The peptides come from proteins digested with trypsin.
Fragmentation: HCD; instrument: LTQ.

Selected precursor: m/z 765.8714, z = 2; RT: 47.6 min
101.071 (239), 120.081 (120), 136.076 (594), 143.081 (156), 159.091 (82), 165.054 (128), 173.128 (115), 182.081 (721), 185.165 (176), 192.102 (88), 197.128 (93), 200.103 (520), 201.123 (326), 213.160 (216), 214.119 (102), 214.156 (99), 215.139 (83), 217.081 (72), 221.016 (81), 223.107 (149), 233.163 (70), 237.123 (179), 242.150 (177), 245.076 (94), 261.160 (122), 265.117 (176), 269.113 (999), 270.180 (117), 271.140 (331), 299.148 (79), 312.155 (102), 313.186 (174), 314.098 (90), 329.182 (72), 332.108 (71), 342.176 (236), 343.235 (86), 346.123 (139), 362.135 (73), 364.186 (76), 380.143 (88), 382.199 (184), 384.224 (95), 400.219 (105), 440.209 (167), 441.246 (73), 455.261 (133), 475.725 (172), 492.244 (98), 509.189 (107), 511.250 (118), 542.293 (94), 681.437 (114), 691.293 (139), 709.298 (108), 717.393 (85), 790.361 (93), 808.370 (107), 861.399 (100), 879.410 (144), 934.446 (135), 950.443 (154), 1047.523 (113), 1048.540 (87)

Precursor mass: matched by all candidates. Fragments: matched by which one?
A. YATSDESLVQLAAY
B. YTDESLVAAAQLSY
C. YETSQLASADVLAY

B: YTDESLVAAAQLSY. Count of matched b and y ions: 1 for A, 10 for B and 1 for C.

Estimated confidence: firm, 99%
Fragment assignments: 182.081 (y1), 269.113 (y2), 382.199 (y3), 265.117 (b2), 380.143 (b3), 509.189 (b4), 709.298 (b6), 808.370 (b7), 879.410 (b8), 950.443 (b9), 364.186 (y3-H2O), 492.244 (y4-H2O), 362.135 (b3-H2O), 691.293 (b6-H2O), 790.361 (b7-H2O), 861.399 (b8-H2O), 237.123 (a2), 214.119 (internal AAA), 242.150 (internal VAA), 271.140 (internal AAQ), 313.186 (internal AQL), 314.098 (internal DES-H2O), 329.182 (internal QLS), 332.108 (internal DES), 342.176 (internal AAAQ), 346.123 (internal TDE), 384.224 (internal AAQL), 400.219 (internal AQLS), 101.071 (immonium Q), 136.076 (immonium Y)